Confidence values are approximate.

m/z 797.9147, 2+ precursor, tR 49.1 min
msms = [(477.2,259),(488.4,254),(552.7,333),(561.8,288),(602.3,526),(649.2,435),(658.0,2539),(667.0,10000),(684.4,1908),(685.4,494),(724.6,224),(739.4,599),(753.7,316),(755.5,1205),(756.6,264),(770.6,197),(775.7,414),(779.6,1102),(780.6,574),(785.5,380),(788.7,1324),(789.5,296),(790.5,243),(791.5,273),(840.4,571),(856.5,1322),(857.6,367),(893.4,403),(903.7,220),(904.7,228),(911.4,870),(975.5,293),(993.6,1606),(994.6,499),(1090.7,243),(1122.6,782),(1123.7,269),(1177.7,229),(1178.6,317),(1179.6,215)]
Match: FDPIEHTAPGIIER
Certainty: 99%
Mods: none
Mass error: -0.2 ppm
Bond coverage: 8 of 13
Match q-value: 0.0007
From protein: ATP synthase subunit alpha (atpA, A0A1M6BYB3)
Taxon: Butyrivibrio fibrisolvens
Order taken from the database: P3-I4, P9-I11, I12-R14
Annotated peaks: 667.0 [y12++] | 658.0 [y12-H2O++] | 684.4 [y6] | 993.6 [y9] | 788.7 [p-H2O++] | 856.5 [y8] | 755.5 [y7] | 911.4 [b8] | 1122.6 [y10] | 739.4 [b6] | 840.4 [b7] | 602.3 [b5] | 994.6 [y9 isotope] | 685.4 [y6 isotope] | 893.4 [b8-H2O] | 857.6 [y8 isotope] | 1178.6 [b11] | 975.5 [y9-H2O] | 561.8 [y10++] | 1123.7 [y10 isotope] | 756.6 [y7 isotope] | 724.6 [y13++] | 1179.6 [b11 isotope]

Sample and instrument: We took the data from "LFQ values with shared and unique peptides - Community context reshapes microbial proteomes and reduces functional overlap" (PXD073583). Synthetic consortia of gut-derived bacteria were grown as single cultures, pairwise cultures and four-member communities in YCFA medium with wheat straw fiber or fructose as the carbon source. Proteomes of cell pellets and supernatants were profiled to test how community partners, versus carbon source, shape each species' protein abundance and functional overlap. Sample conditions: medium: YCFA medium. Peptides were generated by digestion with trypsin. The method of fragmentation was CID. MS2 resolution: low (0.5 m/z tolerance).